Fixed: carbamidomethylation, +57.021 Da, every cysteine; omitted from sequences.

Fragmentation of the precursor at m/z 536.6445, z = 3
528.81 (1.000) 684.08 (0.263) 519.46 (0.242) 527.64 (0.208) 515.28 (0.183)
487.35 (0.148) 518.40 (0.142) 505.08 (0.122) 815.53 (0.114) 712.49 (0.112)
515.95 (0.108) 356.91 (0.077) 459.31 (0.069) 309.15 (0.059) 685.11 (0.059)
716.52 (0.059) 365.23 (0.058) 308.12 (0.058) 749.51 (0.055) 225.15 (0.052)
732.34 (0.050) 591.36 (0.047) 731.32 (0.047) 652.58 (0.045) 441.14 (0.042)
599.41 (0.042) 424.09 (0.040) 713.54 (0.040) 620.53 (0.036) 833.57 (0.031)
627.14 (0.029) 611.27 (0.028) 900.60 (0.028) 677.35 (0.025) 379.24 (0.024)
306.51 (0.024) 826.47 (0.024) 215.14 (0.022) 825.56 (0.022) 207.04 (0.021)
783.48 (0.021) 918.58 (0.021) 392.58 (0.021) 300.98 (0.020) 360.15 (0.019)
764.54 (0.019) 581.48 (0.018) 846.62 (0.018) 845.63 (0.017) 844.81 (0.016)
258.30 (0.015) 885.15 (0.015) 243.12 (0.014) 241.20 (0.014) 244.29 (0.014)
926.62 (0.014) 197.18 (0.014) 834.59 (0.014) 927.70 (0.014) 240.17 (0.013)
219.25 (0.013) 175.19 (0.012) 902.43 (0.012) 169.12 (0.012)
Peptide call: (ac)-SKPLMLIAPKPQDK - 0.40
Observed mass: 1606.912 Da
Ion assignments:
392.58: y_7++
487.35: y_4
505.08: y_9++
599.41: b_5
712.49: y_6 or b_6
783.48: y_7
825.56: b_7

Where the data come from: Sample source (organism): Homo sapiens. Recorded for this sample: strain: MCF-7; material: cells; extract: immunoprecipitate, in-gel trypsin digest. Digestion protease: trypsin. The fragment scans are low resolution (about ±0.5 m/z).